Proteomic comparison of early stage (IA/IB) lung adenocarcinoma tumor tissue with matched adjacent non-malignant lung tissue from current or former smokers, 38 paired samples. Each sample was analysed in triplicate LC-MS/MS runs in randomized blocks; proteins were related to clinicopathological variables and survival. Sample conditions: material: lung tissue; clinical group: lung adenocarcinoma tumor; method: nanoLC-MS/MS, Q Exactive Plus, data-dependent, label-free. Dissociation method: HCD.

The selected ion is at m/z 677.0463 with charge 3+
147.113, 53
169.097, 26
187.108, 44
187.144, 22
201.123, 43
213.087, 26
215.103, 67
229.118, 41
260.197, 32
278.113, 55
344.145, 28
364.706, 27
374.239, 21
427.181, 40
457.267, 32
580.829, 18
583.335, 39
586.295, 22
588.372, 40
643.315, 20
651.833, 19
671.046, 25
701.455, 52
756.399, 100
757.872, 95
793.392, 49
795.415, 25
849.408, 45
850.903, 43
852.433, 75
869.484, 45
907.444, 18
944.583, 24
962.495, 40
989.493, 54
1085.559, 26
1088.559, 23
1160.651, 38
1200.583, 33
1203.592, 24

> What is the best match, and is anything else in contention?
- GTGRVDGILSEDKLTIGGIK 0.99

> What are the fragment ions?
147.11 y1, 260.20 y2, 374.24 y4, 588.37 y6, 701.46 y7, 944.58 y9, 1160.65 y11, 580.83 y11 2+, 586.30 b6, 643.32 b7, 756.40 b8, 869.48 b9, 1085.56 b11, 1200.58 b12, 671.05 parent-H2O 3+

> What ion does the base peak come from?
m/z 756.399 represents b8, namely the first 8 residues (GTGRVDGI), charge 1+.

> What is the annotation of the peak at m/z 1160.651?
The ion y11 gives the peak at m/z 1160.651; it corresponds to the last 11 residues (SEDKLTIGGIK), charge 1+.